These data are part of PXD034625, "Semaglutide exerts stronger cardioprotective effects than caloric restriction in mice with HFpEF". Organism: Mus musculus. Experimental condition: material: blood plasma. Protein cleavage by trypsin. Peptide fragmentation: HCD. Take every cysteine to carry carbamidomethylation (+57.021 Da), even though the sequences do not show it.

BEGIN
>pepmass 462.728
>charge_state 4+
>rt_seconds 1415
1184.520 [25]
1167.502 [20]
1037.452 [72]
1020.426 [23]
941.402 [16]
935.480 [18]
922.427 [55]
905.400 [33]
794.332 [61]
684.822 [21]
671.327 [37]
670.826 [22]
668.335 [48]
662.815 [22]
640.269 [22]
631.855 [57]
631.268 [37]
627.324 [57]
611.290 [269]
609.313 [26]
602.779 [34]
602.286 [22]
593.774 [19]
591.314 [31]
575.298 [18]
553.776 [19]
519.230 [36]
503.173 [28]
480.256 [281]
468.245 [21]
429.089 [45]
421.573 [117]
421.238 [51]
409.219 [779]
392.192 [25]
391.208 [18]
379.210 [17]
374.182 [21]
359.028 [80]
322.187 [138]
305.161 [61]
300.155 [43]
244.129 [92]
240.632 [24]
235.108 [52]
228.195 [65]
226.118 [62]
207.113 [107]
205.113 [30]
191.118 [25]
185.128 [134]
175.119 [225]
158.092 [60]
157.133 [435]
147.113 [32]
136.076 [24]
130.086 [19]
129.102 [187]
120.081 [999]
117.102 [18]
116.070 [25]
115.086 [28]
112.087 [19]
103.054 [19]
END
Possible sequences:
- ALDKYKTDNGDFASFR - 99%
PTMs: none
Theoretical neutral mass: 1846.8850 Da
Share of listed intensity explained: 74%
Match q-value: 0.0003
Taxon: Mus musculus
Order taken from the database: A1-L2, K4-Y5, K6-D8, N9-G10
Ion assignments:
112.087: immonium R-NH3
120.081: immonium F
136.076: immonium Y
157.133: a2
158.092: y1-NH3
175.119: y1
185.128: b2
205.113: y3++
207.113: int SF-CO
235.108: int SF
240.632: y4++
244.129: int DK
300.155: b3
305.161: y2-NH3
322.187: y2
391.208: y3-H2O
392.192: y3-NH3
409.219: y3
468.245: b8++
480.256: y4
553.776: b10++
591.314: b5
602.286: b11-H2O++
602.779: b11-NH3++
609.313: y5-H2O
611.290: b11++
627.324: y5
684.822: b12++
935.480: b8